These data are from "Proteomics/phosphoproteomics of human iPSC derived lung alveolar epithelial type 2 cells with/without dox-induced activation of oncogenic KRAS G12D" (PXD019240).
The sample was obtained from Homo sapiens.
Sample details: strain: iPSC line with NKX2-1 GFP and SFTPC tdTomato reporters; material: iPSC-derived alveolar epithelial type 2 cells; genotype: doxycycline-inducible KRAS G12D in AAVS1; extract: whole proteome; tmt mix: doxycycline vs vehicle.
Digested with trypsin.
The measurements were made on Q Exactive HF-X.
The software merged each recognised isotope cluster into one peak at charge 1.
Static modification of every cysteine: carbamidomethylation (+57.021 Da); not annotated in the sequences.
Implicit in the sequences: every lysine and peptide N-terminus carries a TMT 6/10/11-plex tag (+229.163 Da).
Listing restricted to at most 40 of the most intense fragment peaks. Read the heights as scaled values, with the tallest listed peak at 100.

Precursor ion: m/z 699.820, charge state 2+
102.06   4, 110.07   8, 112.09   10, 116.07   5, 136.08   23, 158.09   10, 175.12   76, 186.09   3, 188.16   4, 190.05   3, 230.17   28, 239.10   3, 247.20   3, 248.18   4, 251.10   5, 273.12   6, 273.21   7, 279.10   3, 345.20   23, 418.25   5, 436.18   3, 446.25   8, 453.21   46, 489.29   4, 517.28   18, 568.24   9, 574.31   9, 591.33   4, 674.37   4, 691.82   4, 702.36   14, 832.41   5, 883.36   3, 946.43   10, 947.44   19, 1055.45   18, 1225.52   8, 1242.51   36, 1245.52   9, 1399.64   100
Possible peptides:
* DTAGQEDYDR: very high, 99%
Modifications: only the fixed ones; Chemical formula: C54[13C]4H88N15[15N]O24; Calculated monoisotopic mass: 1397.6262 Da; Intensity explained: 57%; Bond coverage: 8 of 9; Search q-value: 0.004; Peptide ends: one end was not made by the enzyme; Residues whose order the peaks leave open: Y8-D9
Ion assignments: 102.06 is immonium E, 112.09 is immonium R-NH3, 136.08 is immonium Y, 158.09 is y1-NH3, 175.12 is y1, 186.09 is internal-GQ, 230.17 is intact tag, 251.10 is internal-DY-CO, 273.12 is y2-NH3, 279.10 is internal-DY, 345.20 is b1, 418.25 is a2, 436.18 is y3-NH3, 446.25 is b2, 453.21 is y3, 489.29 is a3, 517.28 is b3, 568.24 is y4, 574.31 is b4, 674.37 is a5, 702.36 is b5, 946.43 is b7